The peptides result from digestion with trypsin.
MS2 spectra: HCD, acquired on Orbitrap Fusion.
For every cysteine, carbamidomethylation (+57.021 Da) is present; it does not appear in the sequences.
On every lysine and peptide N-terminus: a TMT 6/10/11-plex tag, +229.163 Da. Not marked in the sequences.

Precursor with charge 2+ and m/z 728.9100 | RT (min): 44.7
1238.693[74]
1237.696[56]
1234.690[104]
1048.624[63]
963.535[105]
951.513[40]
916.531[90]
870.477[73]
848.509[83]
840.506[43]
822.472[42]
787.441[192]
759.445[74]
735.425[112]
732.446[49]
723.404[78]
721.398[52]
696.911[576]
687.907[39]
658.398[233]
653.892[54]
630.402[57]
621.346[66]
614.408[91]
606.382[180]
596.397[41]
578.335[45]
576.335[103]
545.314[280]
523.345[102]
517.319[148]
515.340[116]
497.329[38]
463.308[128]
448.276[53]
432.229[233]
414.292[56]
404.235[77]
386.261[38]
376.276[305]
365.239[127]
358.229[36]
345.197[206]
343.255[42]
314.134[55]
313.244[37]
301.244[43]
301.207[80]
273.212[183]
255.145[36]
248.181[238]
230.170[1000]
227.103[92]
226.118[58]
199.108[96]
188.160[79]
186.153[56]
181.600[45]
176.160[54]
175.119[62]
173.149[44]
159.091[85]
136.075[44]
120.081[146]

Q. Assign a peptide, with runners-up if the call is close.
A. DSLLEM[+15.9949]FK
Chance of being right: 99%
Alternative assignments: none close

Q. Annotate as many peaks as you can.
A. 120.081 immonium F | 230.170 cleaved tag | 345.197 b(1) | 376.276 y(1) | 404.235 a(2) | 432.229 b(2) | 517.319 a(3) | 523.345 y(2) | 545.314 b(3) | 606.382 y(3)-CH4SO | 630.402 a(4) | 658.398 b(4) | 696.911 p-CH4SO++ | 735.425 y(4)-CH4SO | 759.445 a(5) | 787.441 b(5) | 848.509 y(5)-CH4SO | 870.477 b(6)-CH4SO | 1048.624 y(7)-CH4SO